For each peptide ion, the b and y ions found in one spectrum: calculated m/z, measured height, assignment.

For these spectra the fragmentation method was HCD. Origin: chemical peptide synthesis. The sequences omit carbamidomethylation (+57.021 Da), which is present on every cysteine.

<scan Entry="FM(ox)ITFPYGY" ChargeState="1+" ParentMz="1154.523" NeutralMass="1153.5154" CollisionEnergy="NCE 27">
<masses>182.081 239.103 295.111 402.166 408.195 499.219 509.243 646.287 656.311 747.335 753.364 860.419 916.427 973.449</masses>
<heights>1 1 26 7 16 100 18 29 14 2 1 2 2 1</heights>
<label>"y1" "y2" "b2" "y3" "b3" "y4" "b4" "y5" "b5" "y6" "b6" "y7" "b7" "b8"</label>
</scan>

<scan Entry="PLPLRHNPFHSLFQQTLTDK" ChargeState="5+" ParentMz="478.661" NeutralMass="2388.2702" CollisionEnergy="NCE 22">
<masses>147.113 182.097 211.144 238.639 262.140 289.163 353.193 357.724 363.187 403.893 414.746 432.904 470.598 476.271 519.621 547.298 562.307 577.319 604.993 605.336 638.676 648.852 705.378 705.394 778.928 842.957 906.986</masses>
<heights>13 2 46 6 14 5 2 1 78 5 3 7 29 100 42 3 69 57 19 28 6 3 19 19 14 10 1</heights>
<label>"y1" "y3^2" "b2" "y4^2" "y2" "y5^2" "y6^2" "b6^2" "y3" "b10^3" "b7^2" "b11^3" "b12^3" "y4" "b13^3" "y9^2" "b14^3" "y5" "b15^3" "b10^2" "b16^3" "b11^2" "y6" "b12^2" "b13^2" "b14^2" "b15^2"</label>
</scan>

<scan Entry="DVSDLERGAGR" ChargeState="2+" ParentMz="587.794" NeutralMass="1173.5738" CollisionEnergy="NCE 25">
<masses>175.119 215.103 232.140 258.654 302.135 360.199 379.717 417.162 437.230 480.746 516.300 530.281 659.288 815.389 943.448 1000.469</masses>
<heights>5 5 1 11 1 6 56 3 4 5 6 100 3 3 12 4</heights>
<label>"y1" "b2" "y2" "y5^2" "b3" "y4" "y7^2" "b4" "y8^2" "y9^2" "y5" "y10^2" "b6" "b7" "b9" "b10"</label>
</scan>

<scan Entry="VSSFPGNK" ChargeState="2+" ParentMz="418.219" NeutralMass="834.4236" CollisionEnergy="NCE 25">
<masses>147.113 187.108 208.119 261.156 318.177 368.685 415.230 562.298 649.330 736.362</masses>
<heights>10 33 2 3 2 7 71 21 75 100</heights>
<label>"y1" "b2" "y4^2" "y2" "y3" "y7^2" "y4" "y5" "y6" "y7"</label>
</scan>

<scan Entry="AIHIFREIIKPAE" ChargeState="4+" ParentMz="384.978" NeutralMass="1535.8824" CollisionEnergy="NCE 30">
<masses>148.060 316.150 322.187 434.245 444.245 451.594 490.787 551.816 608.358</masses>
<heights>38 52 32 31 20 100 29 14 45</heights>
<label>"y1" "y3" "b3" "b7^2" "y4" "y11^3" "b8^2" "y9^2" "y10^2"</label>
</scan>

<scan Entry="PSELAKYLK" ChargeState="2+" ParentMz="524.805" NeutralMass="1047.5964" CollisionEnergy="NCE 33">
<masses>147.113 185.092 260.197 314.135 395.211 423.260 427.219 476.279 498.256 622.392 789.414 864.519 902.498 951.551</masses>
<heights>100 46 18 18 9 10 22 17 8 28 16 23 13 47</heights>
<label>"y1" "b2" "y2" "b3" "b7^2" "y3" "b4" "y8^2" "b5" "y5" "b7" "y7" "b8" "y8"</label>
</scan>

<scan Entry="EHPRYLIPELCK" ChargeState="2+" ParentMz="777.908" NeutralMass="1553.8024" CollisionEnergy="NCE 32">
<masses>147.113 267.109 307.143 398.709 420.228 455.251 503.777 520.263 549.270 568.298 624.840 644.858 646.323 683.326 704.856 713.387 759.407 796.410 909.494 1006.547 1035.554 1135.589 1191.655 1248.674 1288.708 1408.704</masses>
<heights>13 28 68 2 27 6 1 4 4 12 5 18 86 3 4 24 9 18 100 4 3 48 1 30 28 4</heights>
<label>"y1" "b2" "y2" "b6^2" "y3" "b7^2" "b8^2" "b4" "y4" "b9^2" "b10^2" "y10^2" "y5" "b5" "b11^2" "y11^2" "y6" "b6" "b7" "b8" "y8" "b9" "y9" "b10" "y10" "b11"</label>
</scan>

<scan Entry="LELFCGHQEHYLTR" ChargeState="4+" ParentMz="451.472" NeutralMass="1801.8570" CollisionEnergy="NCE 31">
<masses>175.119 243.134 276.167 276.661 345.190 361.849 389.251 434.200 473.741 483.223 520.917 542.270 552.314 570.781 650.796 689.373 724.330 818.416 946.474 1140.554</masses>
<heights>16 36 9 2 7 3 18 24 4 39 17 32 26 57 100 15 77 11 14 3</heights>
<label>"y1" "b2" "y2" "y4^2" "y5^2" "y8^3" "y3" "y10^3" "y7^2" "y11^3" "y12^3" "y8^2" "y4" "y9^2" "y10^2" "y5" "y11^2" "y6" "y7" "y9"</label>
</scan>

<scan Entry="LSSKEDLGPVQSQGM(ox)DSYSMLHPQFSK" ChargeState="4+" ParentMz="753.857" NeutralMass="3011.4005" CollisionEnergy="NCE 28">
<masses>147.113 201.123 234.145 381.213 464.243 513.777 577.806 606.325 619.305 621.322 660.320 662.821 662.961 685.352 720.335 743.383 773.404 793.853 822.363 823.379 830.425 886.393 929.909 993.938 1026.547 1074.540</masses>
<heights>11 27 12 12 50 24 23 85 8 19 12 20 10 9 14 32 40 16 85 32 100 18 73 29 42 18</heights>
<label>"y1" "b2" "y2" "y3" "b9^2" "b10^2" "b11^2" "y5" "y10^2" "b12^2" "b6" "y11^2" "y17^3" "b13^2" "y12^2" "y6" "b7" "y13^2" "y14^2" "y22^3" "b8" "y15^2" "y16^2" "y17^2" "b10" "y9"</label>
</scan>

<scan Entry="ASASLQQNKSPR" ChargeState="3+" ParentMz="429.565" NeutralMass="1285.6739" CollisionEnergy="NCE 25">
<masses>159.076 175.119 272.172 317.146 359.204 429.233 430.230 485.775 529.291 564.810 608.326 729.400 857.459</masses>
<heights>17 2 3 1 4 22 18 14 55 100 42 3 3</heights>
<label>"b2" "y1" "y2" "b4" "y3" "y7^2" "b5" "y8^2" "y9^2" "y10^2" "y11^2" "y6" "y7"</label>
</scan>

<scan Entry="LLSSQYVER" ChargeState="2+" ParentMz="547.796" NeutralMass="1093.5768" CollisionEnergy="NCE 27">
<masses>175.119 227.175 304.162 314.207 347.680 391.196 401.239 403.230 434.712 491.254 529.298 566.293 692.361 694.352 781.384 868.416 981.500</masses>
<heights>5 29 4 5 1 1 1 4 4 14 1 13 1 14 18 100 9</heights>
<label>"y1" "b2" "y2" "b3" "y5^2" "y6^2" "b4" "y3" "y7^2" "y8^2" "b5" "y4" "b6" "y5" "y6" "y7" "y8"</label>
</scan>

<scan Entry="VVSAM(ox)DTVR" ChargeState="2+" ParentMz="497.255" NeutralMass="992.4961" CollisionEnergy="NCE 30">
<masses>175.119 199.144 274.187 286.176 319.152 354.671 375.235 398.187 447.721 490.262 637.297 708.334 795.367 894.435</masses>
<heights>3 25 1 3 4 2 5 5 5 7 12 10 100 7</heights>
<label>"y1" "b2" "y2" "b3" "y5^2" "y6^2" "y3" "y7^2" "y8^2" "y4" "y5" "y6" "y7" "y8"</label>
</scan>

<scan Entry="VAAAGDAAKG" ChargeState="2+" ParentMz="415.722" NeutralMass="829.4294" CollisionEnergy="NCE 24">
<masses>171.113 204.134 242.150 275.171 295.151 313.187 330.669 346.208 366.188 370.208 461.235 485.235 518.257 556.273 589.294 627.310 660.331 731.368</masses>
<heights>59 7 19 3 1 5 6 6 3 1 3 1 27 1 30 1 100 39</heights>
<label>"b2" "y2" "b3" "y3" "y7^2" "b4" "y8^2" "y4" "y9^2" "b5" "y5" "b6" "y6" "b7" "y7" "b8" "y8" "y9"</label>
</scan>